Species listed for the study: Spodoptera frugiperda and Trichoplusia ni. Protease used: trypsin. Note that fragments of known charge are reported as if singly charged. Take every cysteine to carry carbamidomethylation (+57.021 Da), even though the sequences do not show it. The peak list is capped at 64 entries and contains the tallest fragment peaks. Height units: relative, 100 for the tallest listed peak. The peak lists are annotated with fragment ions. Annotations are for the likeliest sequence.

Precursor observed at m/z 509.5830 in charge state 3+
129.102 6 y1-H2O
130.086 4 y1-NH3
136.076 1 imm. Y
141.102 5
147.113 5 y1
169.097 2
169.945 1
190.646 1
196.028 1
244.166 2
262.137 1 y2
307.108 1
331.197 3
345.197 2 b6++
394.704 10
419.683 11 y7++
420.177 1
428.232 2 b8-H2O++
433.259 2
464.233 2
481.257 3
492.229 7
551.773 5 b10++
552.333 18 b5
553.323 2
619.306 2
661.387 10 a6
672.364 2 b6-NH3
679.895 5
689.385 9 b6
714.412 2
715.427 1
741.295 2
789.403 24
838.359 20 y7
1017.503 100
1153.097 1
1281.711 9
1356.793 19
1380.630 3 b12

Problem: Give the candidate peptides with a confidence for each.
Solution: RLPANHPSDNYDK (confident)

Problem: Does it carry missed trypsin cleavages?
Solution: 1 in total, after R1.

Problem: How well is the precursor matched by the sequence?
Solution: Theoretical m/z = 509.5831, thus error = -0.1 ppm.

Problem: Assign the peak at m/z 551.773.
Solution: At m/z 551.773: b10++, corresponding to the first 10 residues (RLPANHPSDN), charge 2+.